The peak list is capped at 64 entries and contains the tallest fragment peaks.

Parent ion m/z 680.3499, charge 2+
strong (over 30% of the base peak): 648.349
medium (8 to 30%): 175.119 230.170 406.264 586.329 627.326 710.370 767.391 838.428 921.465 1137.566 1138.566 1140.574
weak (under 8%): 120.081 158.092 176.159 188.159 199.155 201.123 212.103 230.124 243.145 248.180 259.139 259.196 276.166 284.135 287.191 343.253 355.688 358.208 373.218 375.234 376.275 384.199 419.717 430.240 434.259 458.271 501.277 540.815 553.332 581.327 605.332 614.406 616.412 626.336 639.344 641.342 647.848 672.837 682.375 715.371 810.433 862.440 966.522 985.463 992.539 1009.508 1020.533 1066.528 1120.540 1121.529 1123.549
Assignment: (tmt)-GFFEGAM(ox)VTR (very strong)
Chemical formula: C58[13C]4H95N14[15N]O17S; Error: -0.2 ppm; Bond coverage: 9 of 9; Neutral mass: 1358.685 Da; Order not shown by the fragments: none
What each peak is: 648.349 precursor-CH4SO++; 838.428 b6; 230.170 cleaved tag; 175.119 y1; 921.465 b7-CH4SO; 767.391 b5; 586.329 y6-CH4SO; 406.264 a2; 710.370 b4; 434.259 b2; 287.191 b1; 259.139 y2-NH3; 553.332 a3; 810.433 a6; 581.327 b3; 1066.528 b8-H2O; 862.440 y8-CH4SO; 682.375 a4; 1020.533 b8-CH4SO; 158.092 y1-NH3; 375.234 y3; 1009.508 y9-CH4SO; 715.371 y7-CH4SO; 276.166 y2; 985.463 b7; 358.208 y3-NH3; 259.196 a1; 120.081 Imm-F; 458.271 y4-CH4SO

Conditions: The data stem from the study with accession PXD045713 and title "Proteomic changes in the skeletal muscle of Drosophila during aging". Material from Drosophila melanogaster was analysed. Conditions of this sample: run type: fraction series; strain: w1118; material: thorax (skeletal muscle), male; mixed conditions: age 1 week and 8 weeks; fraction: 2. Digestion protease: trypsin. Instrument and fragmentation method: Orbitrap Fusion, HCD.